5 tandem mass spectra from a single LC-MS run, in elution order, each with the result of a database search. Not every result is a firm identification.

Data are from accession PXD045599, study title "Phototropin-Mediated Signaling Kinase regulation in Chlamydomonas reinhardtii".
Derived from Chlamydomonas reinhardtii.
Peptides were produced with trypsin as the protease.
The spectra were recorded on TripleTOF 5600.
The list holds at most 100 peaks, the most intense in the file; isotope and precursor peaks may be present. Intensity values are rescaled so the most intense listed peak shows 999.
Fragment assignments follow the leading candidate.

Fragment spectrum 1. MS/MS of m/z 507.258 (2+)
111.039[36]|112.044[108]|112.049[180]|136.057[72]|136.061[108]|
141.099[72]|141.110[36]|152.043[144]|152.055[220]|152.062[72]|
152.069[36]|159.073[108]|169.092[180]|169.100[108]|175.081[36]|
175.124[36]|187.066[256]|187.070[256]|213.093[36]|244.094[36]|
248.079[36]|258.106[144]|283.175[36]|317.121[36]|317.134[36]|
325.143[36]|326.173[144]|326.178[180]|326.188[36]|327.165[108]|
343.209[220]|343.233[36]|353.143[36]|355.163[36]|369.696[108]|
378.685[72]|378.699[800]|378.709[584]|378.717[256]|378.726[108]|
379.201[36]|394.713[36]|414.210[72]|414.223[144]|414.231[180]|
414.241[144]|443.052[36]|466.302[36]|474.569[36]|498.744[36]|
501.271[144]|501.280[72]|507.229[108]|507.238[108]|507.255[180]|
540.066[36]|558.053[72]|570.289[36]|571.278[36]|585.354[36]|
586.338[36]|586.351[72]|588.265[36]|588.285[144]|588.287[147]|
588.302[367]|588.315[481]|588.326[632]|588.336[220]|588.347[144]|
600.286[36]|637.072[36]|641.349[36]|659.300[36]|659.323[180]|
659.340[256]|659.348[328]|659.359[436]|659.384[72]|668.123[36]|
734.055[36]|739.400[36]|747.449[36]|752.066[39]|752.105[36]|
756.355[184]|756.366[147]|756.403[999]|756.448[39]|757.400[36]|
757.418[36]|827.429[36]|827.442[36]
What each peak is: 343.209 is y3; 414.241 is y4; 501.280 is y5; 588.315 is y6; 659.348 is y7; 756.403 is y8; 378.699 is y8++; 827.442 is y9; 414.223 is y9++; 187.070 is b2; 258.106 is b3; 355.163 is b4; 326.178 is y3-NH3; 570.289 is y6-H2O; 571.278 is y6-NH3; 641.349 is y7-H2O; 369.696 is y8-H2O++; 159.073 is a2; 327.165 is a4; 498.744 is precursor-NH3++; 507.255 is precursor++; 757.400 is y8 M+1
Putative peptide: DAAPASSAPAR [0.99]
Elemental formula: C41H68N14O16
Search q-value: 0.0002
Precursor neutral mass: 1012.501 Da

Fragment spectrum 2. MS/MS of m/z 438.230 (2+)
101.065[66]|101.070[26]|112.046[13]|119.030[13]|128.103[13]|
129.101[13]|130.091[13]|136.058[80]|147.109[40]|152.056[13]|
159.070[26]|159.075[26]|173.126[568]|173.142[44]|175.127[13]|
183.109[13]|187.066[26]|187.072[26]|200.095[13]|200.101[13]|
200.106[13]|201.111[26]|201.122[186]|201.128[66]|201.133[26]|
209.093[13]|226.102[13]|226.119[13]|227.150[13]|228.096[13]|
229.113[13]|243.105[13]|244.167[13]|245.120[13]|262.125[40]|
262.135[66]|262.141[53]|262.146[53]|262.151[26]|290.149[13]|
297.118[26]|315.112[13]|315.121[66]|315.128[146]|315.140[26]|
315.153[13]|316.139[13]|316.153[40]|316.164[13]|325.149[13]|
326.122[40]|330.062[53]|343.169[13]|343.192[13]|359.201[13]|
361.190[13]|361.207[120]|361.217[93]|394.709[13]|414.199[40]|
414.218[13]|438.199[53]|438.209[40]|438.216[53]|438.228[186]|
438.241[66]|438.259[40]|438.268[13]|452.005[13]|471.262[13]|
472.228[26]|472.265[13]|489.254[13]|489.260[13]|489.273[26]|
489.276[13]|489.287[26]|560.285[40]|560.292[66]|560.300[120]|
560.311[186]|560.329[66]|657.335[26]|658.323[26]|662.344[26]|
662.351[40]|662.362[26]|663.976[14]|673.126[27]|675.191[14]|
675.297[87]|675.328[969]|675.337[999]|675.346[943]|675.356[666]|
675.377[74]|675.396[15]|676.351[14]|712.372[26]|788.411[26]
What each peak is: 262.141 is y2; 361.207 is y3; 489.273 is y4; 560.300 is y5; 675.328 is y6; 788.411 is y7; 394.709 is y7++; 201.122 is b2; 316.153 is b3; 129.101 is y1-H2O; 343.192 is y3-H2O; 471.262 is y4-H2O; 183.109 is b2-H2O; 173.126 is a2; 438.228 is precursor++; 315.128 is int. DAQ; 414.199 is int. DAQV; 101.070 is imm. Q
Putative peptide: SLDAQVDK [0.99]
Elemental formula: C36H62N10O15
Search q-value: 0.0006
Precursor neutral mass: 874.445 Da

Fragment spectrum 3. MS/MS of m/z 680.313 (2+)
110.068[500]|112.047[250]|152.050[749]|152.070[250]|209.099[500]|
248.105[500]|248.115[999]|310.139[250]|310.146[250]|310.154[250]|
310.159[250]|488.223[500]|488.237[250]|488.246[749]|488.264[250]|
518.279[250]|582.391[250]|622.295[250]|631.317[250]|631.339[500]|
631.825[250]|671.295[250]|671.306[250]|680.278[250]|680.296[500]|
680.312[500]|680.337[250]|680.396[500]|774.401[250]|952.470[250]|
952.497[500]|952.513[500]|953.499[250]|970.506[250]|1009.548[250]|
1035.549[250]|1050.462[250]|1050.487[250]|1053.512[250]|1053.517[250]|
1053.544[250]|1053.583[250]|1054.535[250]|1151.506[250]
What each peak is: 488.246 is y4; 1050.462 is y9; 1151.506 is y10; 209.099 is b2; 310.154 is b3; 952.497 is y9-H3PO4; 1053.544 is y10-H3PO4; 774.401 is b8-H3PO4; 631.317 is precursor-H3PO4++; 671.306 is precursor-H2O++; 631.825 is precursor-H3PO4++ M+1; 953.499 is y9-H3PO4 M+1
Putative peptide: HATPANLS[Phospho]PSER [0.90]
Elemental formula: C53H87N18O22P
Precursor neutral mass: 1358.611 Da

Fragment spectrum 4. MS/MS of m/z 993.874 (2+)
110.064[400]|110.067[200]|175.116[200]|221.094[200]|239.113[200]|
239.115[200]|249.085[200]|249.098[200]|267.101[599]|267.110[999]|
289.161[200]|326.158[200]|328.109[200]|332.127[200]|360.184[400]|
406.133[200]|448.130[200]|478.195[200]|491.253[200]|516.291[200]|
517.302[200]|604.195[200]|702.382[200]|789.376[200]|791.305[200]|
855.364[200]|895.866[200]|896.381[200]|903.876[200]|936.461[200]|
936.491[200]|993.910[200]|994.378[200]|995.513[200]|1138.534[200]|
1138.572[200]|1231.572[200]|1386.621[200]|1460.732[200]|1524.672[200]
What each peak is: 175.116 is y1; 289.161 is y2; 516.291 is y5; 702.382 is y6; 936.461 is y8; 1138.534 is y10; 267.110 is b2; 249.098 is b2-H2O; 239.113 is a2
Putative peptide: HETS[Phospho]S[Phospho]M[Oxidation]SDFSWGVANR [0.30]; HET[Phospho]S[Phospho]SM[Oxidation]SDFSWGVANR [0.30]; HET[Phospho]SS[Phospho]M[Oxidation]SDFSWGVANR [0.20]
These differ only in where the modification sits.
Precursor neutral mass: 1985.733 Da

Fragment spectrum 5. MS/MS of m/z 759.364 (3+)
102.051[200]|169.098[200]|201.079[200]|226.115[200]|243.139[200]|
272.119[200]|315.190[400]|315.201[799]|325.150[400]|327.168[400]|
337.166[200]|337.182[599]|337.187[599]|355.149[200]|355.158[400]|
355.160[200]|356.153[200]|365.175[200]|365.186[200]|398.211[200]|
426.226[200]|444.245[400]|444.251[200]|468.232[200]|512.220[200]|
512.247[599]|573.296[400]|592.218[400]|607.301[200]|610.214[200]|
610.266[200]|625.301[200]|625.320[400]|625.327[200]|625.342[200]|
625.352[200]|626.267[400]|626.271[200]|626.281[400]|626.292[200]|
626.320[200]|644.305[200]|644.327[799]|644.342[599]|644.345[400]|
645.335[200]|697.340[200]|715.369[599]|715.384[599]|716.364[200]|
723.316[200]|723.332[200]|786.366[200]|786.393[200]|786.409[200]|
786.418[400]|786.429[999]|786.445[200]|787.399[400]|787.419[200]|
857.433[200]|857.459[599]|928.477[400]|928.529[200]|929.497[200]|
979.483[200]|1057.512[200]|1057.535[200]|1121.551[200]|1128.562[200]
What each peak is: 315.201 is y3; 444.245 is y4; 573.296 is y5; 644.327 is y6; 715.369 is y7; 786.393 is y8; 857.433 is y9; 928.477 is y10; 1057.512 is y11; 1128.562 is y12; 610.214 is b5; 426.226 is y4-H2O; 697.340 is y7-H2O; 625.320 is b6-H3PO4; 979.483 is b10-H3PO4; 1121.551 is b12-H3PO4; 355.160 is int. PAGE; 645.335 is y6 M+1
Putative peptide: EAS[Phospho]LELPAGEAAEAAAAAEEPAK [0.99]
Elemental formula: C93H151N24O40P
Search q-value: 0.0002
Precursor neutral mass: 2275.070 Da